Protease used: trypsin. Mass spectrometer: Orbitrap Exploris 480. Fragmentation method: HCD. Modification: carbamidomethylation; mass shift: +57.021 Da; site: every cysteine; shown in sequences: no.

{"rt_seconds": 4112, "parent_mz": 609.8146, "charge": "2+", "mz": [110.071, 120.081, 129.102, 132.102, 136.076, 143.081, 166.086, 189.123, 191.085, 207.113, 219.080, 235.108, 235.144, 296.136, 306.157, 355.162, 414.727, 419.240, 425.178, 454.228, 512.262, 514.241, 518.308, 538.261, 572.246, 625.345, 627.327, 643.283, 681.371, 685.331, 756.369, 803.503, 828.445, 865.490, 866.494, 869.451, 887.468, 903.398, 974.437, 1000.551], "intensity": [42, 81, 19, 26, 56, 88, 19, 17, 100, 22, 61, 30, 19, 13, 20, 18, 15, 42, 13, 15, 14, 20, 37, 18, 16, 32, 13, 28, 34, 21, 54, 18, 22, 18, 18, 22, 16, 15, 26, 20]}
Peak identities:
* 110.071 = imm. H
* 120.081 = imm. F
* 132.102 = y1
* 191.085 = a2
* 219.080 = b2
* 296.136 = internal-SAH
* 425.178 = internal-ESAH
* 869.451 = y8-H2O
* 887.468 = y8
* 903.398 = b8
* 974.437 = b9
* 1000.551 = y9
Possible peptides:
- SMIESAHFALL (99%)
Monoisotopic mass: 1217.6114 Da
Precursor mass error: +2.6 ppm
Explained intensity: 37%
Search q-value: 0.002
Precursor neutral mass: 1217.615 Da